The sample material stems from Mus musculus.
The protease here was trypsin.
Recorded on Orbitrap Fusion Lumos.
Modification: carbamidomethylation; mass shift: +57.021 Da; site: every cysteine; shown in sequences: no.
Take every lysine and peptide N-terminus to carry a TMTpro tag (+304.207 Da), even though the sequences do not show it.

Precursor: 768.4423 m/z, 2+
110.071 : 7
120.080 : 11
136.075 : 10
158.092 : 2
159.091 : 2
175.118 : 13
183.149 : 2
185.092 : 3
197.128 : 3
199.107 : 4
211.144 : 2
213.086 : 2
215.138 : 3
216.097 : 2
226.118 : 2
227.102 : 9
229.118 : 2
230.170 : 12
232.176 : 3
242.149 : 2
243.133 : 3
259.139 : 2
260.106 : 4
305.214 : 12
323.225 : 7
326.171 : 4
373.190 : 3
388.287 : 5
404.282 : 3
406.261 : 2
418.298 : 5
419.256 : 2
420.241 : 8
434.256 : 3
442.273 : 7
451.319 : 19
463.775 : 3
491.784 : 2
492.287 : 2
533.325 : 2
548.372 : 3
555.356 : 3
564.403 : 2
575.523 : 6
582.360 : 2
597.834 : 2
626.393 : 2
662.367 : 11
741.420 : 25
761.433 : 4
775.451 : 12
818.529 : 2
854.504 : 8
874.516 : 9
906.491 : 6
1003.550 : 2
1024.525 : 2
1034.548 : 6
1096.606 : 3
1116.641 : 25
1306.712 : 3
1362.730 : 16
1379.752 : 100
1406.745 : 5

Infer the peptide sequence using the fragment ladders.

Since the precursor at m/z 768.4423 has charge 2+, its neutral mass is 1534.870 Da.

The y ions, taken from the C-terminus, build up from water plus a proton (19.018):
y1 175.118: +156.100 = R
y? 761.433: +586.315 = an unresolved gap
y? 874.516: +113.083 = L/I
y? 1003.550: +129.034 = E
y? 1116.641: +113.091 = L/I
Whole peptide (MH+) minus the last y ion: 419.24 = D with the terminal +304.21

Starting from a proton (1.007), the b series reads from the N-terminus:
b1 420.241: +419.234 = D with the terminal +304.21
b2 533.325: +113.084 = L/I
b3 662.367: +129.042 = E
b4 775.451: +113.084 = L/I
b5 906.491: +131.040 = M
b6 1034.548: +128.057 = Q

From b 1034.548, y 175.118 and the neutral mass: 327.22 = an unresolved gap

What the steps support is DLELMQ[gap 327.22]R; they leave the rest open. L = Leu or Ile.

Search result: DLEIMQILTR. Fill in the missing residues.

327.22: ILT, 327.216 by calculation
Calculated mass 1534.871 Da; observed 1534.870 Da.

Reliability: 99%
Interpreted peaks: 175.118 -> y1 | 761.433 -> y6 | 874.516 -> y7 | 1003.550 -> y8 | 1116.641 -> y9 | 420.241 -> b1 | 533.325 -> b2 | 662.367 -> b3 | 775.451 -> b4 | 906.491 -> b5 | 1034.548 -> b6 | 158.092 -> y1-NH3 | 259.139 -> y2-NH3 | 373.190 -> internal IMQ | 305.214 -> whole tag